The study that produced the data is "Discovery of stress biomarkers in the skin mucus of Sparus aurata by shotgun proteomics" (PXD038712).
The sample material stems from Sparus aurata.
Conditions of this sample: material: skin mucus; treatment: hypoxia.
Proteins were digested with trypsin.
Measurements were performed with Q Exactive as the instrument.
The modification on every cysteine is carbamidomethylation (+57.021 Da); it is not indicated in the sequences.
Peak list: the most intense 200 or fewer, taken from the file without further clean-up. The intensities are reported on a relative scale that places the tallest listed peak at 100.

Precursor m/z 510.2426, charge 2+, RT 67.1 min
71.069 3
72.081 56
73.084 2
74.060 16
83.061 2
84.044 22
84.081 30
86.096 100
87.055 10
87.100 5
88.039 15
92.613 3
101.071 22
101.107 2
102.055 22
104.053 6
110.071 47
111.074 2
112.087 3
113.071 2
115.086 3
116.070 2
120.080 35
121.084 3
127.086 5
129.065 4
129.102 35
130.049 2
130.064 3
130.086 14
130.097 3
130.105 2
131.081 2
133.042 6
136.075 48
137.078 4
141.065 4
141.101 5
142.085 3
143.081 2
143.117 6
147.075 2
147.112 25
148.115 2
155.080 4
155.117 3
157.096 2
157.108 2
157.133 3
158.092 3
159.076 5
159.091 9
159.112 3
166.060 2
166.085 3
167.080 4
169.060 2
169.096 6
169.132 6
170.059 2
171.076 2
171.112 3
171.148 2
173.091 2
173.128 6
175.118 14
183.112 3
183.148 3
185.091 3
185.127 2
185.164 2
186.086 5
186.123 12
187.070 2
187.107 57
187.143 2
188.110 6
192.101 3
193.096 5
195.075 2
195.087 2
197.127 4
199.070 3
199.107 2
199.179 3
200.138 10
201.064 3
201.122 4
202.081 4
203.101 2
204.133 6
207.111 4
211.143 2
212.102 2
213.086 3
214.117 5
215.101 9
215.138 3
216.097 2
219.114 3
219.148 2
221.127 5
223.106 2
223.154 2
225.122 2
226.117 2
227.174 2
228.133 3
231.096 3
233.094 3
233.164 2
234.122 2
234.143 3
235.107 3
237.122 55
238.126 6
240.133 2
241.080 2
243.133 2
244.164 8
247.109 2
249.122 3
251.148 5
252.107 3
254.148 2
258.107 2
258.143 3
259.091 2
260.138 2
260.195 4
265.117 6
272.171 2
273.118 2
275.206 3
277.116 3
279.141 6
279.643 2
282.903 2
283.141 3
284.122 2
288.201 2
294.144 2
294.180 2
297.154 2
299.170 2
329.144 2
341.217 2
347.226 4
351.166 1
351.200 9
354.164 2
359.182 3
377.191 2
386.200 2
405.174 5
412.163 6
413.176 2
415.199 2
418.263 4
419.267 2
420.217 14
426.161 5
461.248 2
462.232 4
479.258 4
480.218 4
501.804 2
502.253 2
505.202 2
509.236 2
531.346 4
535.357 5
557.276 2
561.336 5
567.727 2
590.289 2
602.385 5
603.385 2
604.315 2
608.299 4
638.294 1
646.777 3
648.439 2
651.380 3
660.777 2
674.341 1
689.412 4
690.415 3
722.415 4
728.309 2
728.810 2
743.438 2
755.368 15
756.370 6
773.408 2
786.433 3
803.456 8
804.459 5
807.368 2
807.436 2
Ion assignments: 147.112 (y1 +K), 204.133 (y2 +G), 351.200 (y3 +F), 479.258 (y4 +Q), 240.133 (y4(2+)), 608.299 (y5 +E), 755.368 (y6 +F), 265.117 (b2 +TY), 129.102 (y1-18), 130.086 (y1-17), 186.123 (y2-18), 187.107 (y2-17), 461.248 (y4-18), 462.232 (y4-17), 590.289 (y5-18), 247.109 (b2-18), 74.060 (a1), 237.122 (a2), 405.174 (FEQ internal), 84.044 (E-18 immonium), 84.081 (K-17 immonium), 101.071 (Q immonium), 101.107 (K immonium), 102.055 (E immonium), 120.080 (F immonium), 136.075 (Y immonium), 121.084 (F immonium iso1), 137.078 (Y immonium iso1), 148.115 (y1 iso1), 188.110 (y2-17 iso1), 238.126 (a2 iso1), 756.370 (y6 iso1)
Sequence: TYFEQFGK (strong)
Modifications: none
Error: -5.2 ppm
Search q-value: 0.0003
Organism: Sparus aurata
Probable second peptide in the scan: DVNSAIASIK (2+, m/z 509.28): 215.101 (b2), 260.195 (y2), 329.144 (b3), 347.226 (y3), 418.263 (y4), 531.346 (y5), 602.385 (y6), 689.412 (y7), 803.456 (y8)